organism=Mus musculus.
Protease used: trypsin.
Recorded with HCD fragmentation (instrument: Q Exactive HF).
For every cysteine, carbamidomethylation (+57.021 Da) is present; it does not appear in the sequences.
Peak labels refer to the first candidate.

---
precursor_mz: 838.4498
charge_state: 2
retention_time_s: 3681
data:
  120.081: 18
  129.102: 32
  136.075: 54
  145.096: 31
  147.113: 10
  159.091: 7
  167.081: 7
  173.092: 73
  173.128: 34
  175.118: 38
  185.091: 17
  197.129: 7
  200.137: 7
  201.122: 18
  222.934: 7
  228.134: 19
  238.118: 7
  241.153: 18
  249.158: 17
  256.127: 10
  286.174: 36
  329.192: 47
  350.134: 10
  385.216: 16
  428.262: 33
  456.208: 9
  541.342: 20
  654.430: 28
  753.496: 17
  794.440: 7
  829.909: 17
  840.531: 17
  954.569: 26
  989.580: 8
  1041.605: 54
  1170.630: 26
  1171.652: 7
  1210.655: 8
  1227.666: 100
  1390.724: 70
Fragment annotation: 175.118 y1 +R, 329.192 y3 +GP, 428.262 y4 +V, 541.342 y5 +I, 654.430 y6 +L, 753.496 y7 +V, 840.531 y8 +S, 954.569 y9 +N, 1041.605 y10 +S, 1170.630 y11 +E, 1227.666 y12 +G, 1390.724 y13 +Y, 173.092 b2 +TA, 286.174 b3 +I, 1210.655 y12-NH3, 145.096 a2, 350.134 internal YGE, 136.075 imm Y
Top candidate: TAIYGESNSVLIVGPR, probability 99%
Formula: C74H122N20O24
Calculated mass: 1674.8941 Da
Explained intensity: 70%
Bond coverage: 13 of 15
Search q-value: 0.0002
Measured neutral mass: 1674.885 Da